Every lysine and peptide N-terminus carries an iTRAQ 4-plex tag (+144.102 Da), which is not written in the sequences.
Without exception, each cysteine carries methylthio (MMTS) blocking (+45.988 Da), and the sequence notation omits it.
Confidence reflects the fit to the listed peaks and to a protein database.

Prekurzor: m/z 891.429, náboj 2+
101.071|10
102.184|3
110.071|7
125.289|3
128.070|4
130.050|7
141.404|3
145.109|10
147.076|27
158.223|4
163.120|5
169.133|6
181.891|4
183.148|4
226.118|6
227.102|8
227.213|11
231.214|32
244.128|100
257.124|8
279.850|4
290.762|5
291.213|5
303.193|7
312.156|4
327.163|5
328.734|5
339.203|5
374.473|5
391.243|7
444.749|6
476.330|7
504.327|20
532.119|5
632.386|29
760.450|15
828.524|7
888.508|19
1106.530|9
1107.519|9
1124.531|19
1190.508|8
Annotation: 101.071: imm. Q | 130.050: y1-NH3 | 145.109: tag ion | 147.076: y1 | 226.118: y2-H2O | 227.102: y2-NH3 | 244.128: y2 | 257.124: int QQ | 327.163: y3-CH4SO | 391.243: b2 | 476.330: a3 | 504.327: b3 | 632.386: b4 | 760.450: b5 | 888.508: b6 | 1106.530: b8-H2O | 1124.531: b8
Proposed sequence: VFLQQQCSPVAM[Oxidation]PQ - almost certain
Modifications: oxidation on M12
Elemental formula: C74[13C]3H124N19[15N]O22S3
Bonds covered: 8 of 13
Measured neutral mass: 1780.843 Da
Cleavage: one end was not made by the enzyme

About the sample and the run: Species in the dataset: Triticum aestivum and Triticum turgidum subsp. durum. Recorded for this sample: material: wholemeal flour (grain); extract: total extractable protein (50% 1-propanol, Tris-HCl, DTT), tryptic peptides; itraq mix: control cultivar (114, 116) and ATI-silenced line (115, 117). Proteolysis was carried out with trypsin. Spectra from Q Exactive HF.